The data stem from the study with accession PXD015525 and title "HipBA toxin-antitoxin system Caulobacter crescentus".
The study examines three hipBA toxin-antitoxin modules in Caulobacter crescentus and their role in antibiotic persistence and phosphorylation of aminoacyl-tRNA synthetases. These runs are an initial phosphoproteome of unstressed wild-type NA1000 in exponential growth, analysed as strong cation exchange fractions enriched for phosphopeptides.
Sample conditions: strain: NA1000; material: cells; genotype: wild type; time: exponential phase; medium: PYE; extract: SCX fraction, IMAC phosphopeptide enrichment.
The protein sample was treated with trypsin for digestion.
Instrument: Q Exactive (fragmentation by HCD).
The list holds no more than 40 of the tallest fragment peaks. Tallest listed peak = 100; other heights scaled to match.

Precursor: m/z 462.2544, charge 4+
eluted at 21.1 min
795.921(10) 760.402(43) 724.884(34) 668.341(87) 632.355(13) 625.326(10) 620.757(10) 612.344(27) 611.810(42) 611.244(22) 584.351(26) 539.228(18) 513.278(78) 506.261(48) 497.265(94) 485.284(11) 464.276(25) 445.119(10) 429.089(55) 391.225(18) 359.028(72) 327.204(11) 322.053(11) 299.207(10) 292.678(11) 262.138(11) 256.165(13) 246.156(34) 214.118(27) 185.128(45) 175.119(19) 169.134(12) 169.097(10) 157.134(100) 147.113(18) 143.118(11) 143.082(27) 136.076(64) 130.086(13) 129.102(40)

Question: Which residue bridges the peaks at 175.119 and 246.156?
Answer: The residue mass of alanine (A) is 71.037, which matches the gap of 71.037.

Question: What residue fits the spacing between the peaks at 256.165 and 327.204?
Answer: Delta = 71.039; match: alanine (A) (residue mass 71.037).

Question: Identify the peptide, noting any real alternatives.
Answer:
1. ALAAAILNDPDRHLEAR (confidence 99%)

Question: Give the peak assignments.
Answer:
  175.119 y1+
  246.156 y2+
  391.225 y6++
  497.265 y8++
  668.341 y11++
  724.884 y12++
  760.402 y13++
  795.921 y14++
  185.128 b2+
  256.165 b3+
  327.204 b4+
  157.134 a2+
  299.207 a4+
  143.082 AA internal
  214.118 AAA internal

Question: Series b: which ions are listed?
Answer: b2, b3 and b4.